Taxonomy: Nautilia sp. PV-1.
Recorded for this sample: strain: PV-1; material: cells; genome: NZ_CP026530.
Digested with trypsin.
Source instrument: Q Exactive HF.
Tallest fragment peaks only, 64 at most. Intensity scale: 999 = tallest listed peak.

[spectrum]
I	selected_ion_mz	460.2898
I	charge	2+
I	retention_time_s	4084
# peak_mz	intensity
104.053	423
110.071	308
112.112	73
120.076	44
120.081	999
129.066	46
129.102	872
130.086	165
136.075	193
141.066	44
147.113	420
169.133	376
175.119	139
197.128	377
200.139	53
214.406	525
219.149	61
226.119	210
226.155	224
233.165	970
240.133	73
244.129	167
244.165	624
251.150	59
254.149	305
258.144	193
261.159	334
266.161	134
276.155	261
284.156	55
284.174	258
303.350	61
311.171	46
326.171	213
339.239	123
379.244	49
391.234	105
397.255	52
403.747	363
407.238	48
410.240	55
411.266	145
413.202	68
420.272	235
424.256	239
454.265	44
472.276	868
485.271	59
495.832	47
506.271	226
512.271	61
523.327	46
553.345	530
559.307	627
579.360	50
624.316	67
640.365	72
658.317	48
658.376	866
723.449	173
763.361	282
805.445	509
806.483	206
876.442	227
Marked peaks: no assignments
Interpretation: unassigned